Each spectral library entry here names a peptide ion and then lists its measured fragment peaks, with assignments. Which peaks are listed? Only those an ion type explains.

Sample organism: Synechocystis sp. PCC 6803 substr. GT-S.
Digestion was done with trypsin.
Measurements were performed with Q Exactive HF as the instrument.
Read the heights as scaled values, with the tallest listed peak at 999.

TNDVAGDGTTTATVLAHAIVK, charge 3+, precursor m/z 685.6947
BEGIN PEAKS
147.11; 226 [y1]
173.13; 138 [internal TV-CO]
187.11; 70 [internal DV-CO]
199.07; 62 [b2-NH3]
201.12; 117 [internal TV]
215.10; 69 [internal DV]
216.10; 369 [b2]
230.08; 86 [internal ND]
246.18; 107 [y2]
313.11; 120 [b3-H2O]
314.10; 145 [b3-NH3]
314.21; 58 [internal TVL]
329.15; 72 [internal NDV]
331.12; 999 [b3]
413.17; 63 [b4-NH3]
430.19; 142 [b4]
430.30; 85 [y4]
567.36; 150 [y5]
638.40; 161 [y6]
751.48; 313 [y7]
777.93; 294 [y16++]
778.43; 322 [y16++ iso1]
804.45; 78 [y17-H2O++]
804.94; 69 [y17-NH3++]
813.45; 407 [y17++]
813.95; 502 [y17++ iso1]
862.98; 103 [y18++]
863.49; 120 [y18++ iso1]
920.49; 109 [y19++]
951.60; 315 [y9]
1022.64; 244 [y10]
1123.68; 203 [y11]
1224.73; 155 [y12]
1225.75; 162 [y12 iso1]
END PEAKS
Confidence: very strong

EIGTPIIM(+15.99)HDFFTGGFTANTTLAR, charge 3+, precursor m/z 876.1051
BEGIN PEAKS
183.15; 159 [internal PI-CO]
211.14; 76 [internal PI]
215.14; 997 [a2]
225.12; 239 [b2-H2O]
243.13; 272 [b2]
246.16; 98 [y2]
282.14; 139 [b3-H2O]
300.16; 129 [b3]
359.24; 72 [y3]
383.19; 498 [b4-H2O]
401.20; 173 [b4]
460.29; 122 [y4]
471.26; 66 [internal PIIM(+15.99)]
561.34; 157 [y5]
593.33; 74 [b6-H2O]
675.38; 484 [y6]
723.35; 112 [internal PIIM(+15.99)HD]
746.42; 628 [y7]
847.46; 793 [y8]
878.43; 128 [y16++]
951.94; 93 [y17++]
977.50; 51 [y9-NH3]
994.53; 243 [y9]
1008.49; 90 [y18++]
1008.99; 140 [y18++ iso1]
1051.55; 329 [y10]
1081.56; 323 [y20-CH4SO++]
1091.55; 62 [y11-NH3]
1104.55; 103 [y20-H2O++]
1105.05; 208 [y20-NH3++]
1108.57; 723 [y11]
1113.55; 999 [y20++]
1160.59; 127 [y22-CH4SO++]
1183.59; 102 [y22-H2O++]
1192.59; 367 [y22++]
1209.62; 469 [y12]
1252.60; 112 [b11-H2O]
1356.69; 207 [y13]
1399.67; 91 [b12-H2O]
1503.76; 147 [y14]
1614.76; 54 [b15-H2O]
1618.78; 126 [y15]
1755.83; 86 [y16]
END PEAKS
Confidence: very strong